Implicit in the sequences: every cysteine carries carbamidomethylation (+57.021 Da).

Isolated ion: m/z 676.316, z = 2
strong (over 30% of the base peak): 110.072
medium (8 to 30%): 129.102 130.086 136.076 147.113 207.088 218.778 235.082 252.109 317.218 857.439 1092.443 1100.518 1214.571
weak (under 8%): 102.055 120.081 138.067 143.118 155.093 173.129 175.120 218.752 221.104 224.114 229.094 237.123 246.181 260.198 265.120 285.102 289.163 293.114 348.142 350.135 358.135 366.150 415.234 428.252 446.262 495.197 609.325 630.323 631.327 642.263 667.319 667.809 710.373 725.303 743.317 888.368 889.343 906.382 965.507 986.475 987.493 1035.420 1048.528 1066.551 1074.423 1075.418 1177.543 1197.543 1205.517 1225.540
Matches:
- HNNEFTYEGIK	near certain
Calculated monoisotopic mass: 1350.6204 Da
Protein: Probable cytochrome P450 6a23 (Cyp6a23, Q9V771)
Stretches of unproven order: none
Fragment assignments: 102.055 = Imm-E, 110.072 = Imm-H, 120.081 = Imm-F, 129.102 = y1-H2O, 130.086 = y1-NH3, 136.076 = Imm-Y, 147.113 = y1, 224.114 = a2, 229.094 = int(NN), 235.082 = b2-NH3, 237.123 = int(TY-CO), 252.109 = b2, 260.198 = y2, 265.120 = int(TY), 293.114 = int(YE), 317.218 = y3, 348.142 = b3-H2O, 350.135 = int(YEG), 358.135 = int(NNE), 366.150 = b3, 428.252 = y4-H2O, 446.262 = y4, 495.197 = b4, 609.325 = y5, 642.263 = b5, 667.319 = parent-H2O²⁺, 667.809 = parent-NH3²⁺, 710.373 = y6, 725.303 = b6-H2O, 743.317 = b6, 857.439 = y7, 888.368 = b7-H2O, 889.343 = b7-NH3, 906.382 = b7, 986.475 = y8, 1035.420 = b8, 1074.423 = b9-H2O, 1075.418 = b9-NH3, 1092.443 = b9, 1100.518 = y9, 1197.543 = y10-NH3, 1205.517 = b10, 1214.571 = y10

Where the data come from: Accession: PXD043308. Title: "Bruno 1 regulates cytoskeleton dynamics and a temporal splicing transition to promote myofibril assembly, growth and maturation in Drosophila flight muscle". Species of origin: Drosophila melanogaster. enzyme=trypsin. How were the spectra acquired? On Q Exactive HF, using HCD.